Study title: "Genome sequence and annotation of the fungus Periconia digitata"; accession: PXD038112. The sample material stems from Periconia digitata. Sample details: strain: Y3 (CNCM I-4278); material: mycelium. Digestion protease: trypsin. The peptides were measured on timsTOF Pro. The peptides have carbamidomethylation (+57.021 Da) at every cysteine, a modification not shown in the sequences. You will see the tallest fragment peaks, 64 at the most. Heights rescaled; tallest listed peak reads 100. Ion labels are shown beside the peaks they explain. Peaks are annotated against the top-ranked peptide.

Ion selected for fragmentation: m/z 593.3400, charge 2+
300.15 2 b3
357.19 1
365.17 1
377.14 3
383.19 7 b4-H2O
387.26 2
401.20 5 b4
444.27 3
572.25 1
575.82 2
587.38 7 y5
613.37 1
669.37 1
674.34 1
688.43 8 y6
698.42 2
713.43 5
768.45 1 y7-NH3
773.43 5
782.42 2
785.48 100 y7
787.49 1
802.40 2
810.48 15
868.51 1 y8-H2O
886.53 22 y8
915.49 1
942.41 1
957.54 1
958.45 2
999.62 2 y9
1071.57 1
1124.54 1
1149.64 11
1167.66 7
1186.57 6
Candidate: EGLTPTSIIVR (0.99)
Molecular formula: C52H92N14O17 | Calculated monoisotopic mass: 1184.6765 Da | Error: -9.3 ppm | Share of listed intensity explained: 65% | Backbone bonds with an ion: 5 of 10 | Protein match: Glycosyltransferase family 34 protein (PDIGIT_LOCUS1039, A0A9W4U5G3) | Protein positions: 217-227 | Organism: Periconia digitata | Neutral mass: 1184.665 Da | Residues the ladder does not order: E1-G2, S7-R11